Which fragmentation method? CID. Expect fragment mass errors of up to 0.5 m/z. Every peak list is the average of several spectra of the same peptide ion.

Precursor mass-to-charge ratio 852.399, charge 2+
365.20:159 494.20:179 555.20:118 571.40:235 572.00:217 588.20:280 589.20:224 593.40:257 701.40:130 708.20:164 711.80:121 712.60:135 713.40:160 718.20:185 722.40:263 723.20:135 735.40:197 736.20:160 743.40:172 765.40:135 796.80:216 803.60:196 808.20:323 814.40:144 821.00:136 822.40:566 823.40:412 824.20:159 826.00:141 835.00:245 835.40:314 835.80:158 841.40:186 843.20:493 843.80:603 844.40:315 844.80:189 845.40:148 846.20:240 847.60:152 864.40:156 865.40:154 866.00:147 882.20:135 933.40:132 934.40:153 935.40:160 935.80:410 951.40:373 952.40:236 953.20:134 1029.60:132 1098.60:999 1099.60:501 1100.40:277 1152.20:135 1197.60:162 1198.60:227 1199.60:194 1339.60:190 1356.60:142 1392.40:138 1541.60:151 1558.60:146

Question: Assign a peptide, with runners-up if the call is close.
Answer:
#1 FNSGTVFEGGDVEAFK, 0.99

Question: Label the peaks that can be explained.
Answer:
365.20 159 y3
494.20 179 y4
555.20 118 unassigned
571.40 235 unassigned
572.00 217 unassigned
588.20 280 b6-18
589.20 224 unassigned
593.40 257 y5
701.40 130 unassigned
708.20 164 y6
711.80 121 unassigned
712.60 135 unassigned
713.40 160 unassigned
718.20 185 unassigned
722.40 263 unassigned
723.20 135 unassigned
735.40 197 b7-18
736.20 160 unassigned
743.40 172 unassigned
765.40 135 y7
796.80 216 unassigned
803.60 196 unassigned
808.20 323 unassigned
814.40 144 unassigned
821.00 136 unassigned
822.40 566 y8
823.40 412 unassigned
824.20 159 unassigned
826.00 141 unassigned
835.00 245 unassigned
835.40 314 unassigned
835.80 158 unassigned
841.40 186 unassigned
843.20 493 unassigned
843.80 603 precursor-18^2+
844.40 315 unassigned
844.80 189 unassigned
845.40 148 unassigned
846.20 240 unassigned
847.60 152 unassigned
864.40 156 b8-18
865.40 154 unassigned
866.00 147 unassigned
882.20 135 unassigned
933.40 132 y9-18
934.40 153 y9-17
935.40 160 unassigned
935.80 410 unassigned
951.40 373 y9
952.40 236 y9 M+1
953.20 134 unassigned
1029.60 132 unassigned
1098.60 999 y10
1099.60 501 y10 M+1
1100.40 277 unassigned
1152.20 135 unassigned
1197.60 162 y11
1198.60 227 unassigned
1199.60 194 unassigned
1339.60 190 b13
1356.60 142 unassigned
1392.40 138 unassigned
1541.60 151 unassigned
1558.60 146 unassigned

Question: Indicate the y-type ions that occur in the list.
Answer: y3, y4, y5, y6, y7, y8, y9, y10 and y11.